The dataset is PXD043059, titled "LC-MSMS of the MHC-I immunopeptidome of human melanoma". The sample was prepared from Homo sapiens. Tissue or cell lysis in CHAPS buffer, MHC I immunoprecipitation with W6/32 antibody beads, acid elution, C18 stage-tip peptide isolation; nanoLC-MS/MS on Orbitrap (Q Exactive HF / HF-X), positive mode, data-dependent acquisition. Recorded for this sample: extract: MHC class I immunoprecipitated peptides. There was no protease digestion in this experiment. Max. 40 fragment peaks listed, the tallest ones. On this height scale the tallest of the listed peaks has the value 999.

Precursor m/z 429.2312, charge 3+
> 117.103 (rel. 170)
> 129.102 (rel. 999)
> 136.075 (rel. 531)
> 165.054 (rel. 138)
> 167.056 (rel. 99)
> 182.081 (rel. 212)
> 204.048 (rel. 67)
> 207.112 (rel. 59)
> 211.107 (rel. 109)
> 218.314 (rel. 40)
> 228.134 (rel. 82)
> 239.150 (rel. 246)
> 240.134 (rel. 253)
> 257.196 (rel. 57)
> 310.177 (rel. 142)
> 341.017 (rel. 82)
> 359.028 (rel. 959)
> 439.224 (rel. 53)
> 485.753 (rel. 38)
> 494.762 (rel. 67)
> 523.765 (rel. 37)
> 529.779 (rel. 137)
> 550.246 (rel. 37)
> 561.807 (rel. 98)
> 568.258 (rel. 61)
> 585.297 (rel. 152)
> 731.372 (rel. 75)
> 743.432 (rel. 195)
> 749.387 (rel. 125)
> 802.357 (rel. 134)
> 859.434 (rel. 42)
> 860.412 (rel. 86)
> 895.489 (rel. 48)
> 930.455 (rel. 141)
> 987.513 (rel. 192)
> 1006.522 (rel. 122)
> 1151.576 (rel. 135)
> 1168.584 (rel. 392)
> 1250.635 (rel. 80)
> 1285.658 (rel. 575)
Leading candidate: VQKKSFEEKY [0.99]
Theoretical neutral mass: 1284.6714 Da; Mass error: +0.3 ppm; Bonds covered: 7 of 9; From protein: Serine-protein kinase ATM (ATM, Q13315); Location: 2808-2817
Peak identities: 136.075 = immonium Y; 182.081 = y1; 211.107 = b2-NH3; 228.134 = b2; 310.177 = y2; 439.224 = y3; 529.779 = y8++; 550.246 = y4-H2O; 568.258 = y4; 585.297 = y9-NH3++; 802.357 = y6; 930.455 = y7; 1168.584 = y9-H2O